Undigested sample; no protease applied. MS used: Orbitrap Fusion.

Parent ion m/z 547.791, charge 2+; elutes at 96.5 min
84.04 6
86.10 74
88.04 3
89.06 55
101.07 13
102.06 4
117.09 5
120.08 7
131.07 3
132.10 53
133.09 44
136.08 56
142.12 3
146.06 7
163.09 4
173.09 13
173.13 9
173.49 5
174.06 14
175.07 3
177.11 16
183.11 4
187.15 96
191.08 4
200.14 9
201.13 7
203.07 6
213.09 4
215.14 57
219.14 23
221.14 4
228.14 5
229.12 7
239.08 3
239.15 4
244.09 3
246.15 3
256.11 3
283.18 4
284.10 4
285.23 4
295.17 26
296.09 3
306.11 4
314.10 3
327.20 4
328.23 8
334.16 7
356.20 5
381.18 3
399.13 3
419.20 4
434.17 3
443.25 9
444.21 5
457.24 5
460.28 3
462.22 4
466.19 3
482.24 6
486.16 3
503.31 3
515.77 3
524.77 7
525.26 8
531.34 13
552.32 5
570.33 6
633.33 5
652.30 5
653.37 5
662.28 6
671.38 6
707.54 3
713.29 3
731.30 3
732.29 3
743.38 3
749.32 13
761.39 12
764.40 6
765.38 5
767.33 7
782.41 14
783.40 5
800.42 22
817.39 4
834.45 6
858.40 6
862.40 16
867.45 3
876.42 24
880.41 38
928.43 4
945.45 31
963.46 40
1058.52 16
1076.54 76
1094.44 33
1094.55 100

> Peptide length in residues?
9 amino acid residues.

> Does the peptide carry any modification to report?
No modifications to list.

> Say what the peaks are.
132.10 y1+ +L
295.17 y2+ +Y
525.26 y4+ +TE
867.45 y7+ +QTL
228.14 b2+ +NL
356.20 b3+ +Q
457.24 b4+ +T
570.33 b5+ +L
671.38 b6+ +T
800.42 b7+ +E
552.32 b5-H2O+
653.37 b6-H2O+
782.41 b7-H2O+
200.14 a2+
84.04 E-H2O immonium
86.10 L/I immonium
101.07 Q immonium
102.06 E immonium
136.08 Y immonium

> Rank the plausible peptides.
NLQTLTEYL (99%)

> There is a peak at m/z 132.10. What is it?
Ion y1+ is the peak at m/z 132.10: the last residue (L), charge 1+.

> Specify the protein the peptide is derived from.
Exportin-2 (CSE1L, P55060), residues 7 to 15.

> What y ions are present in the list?
y1, y2, y4 and y7.

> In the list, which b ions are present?
b2, b3, b4, b5, b6 and b7.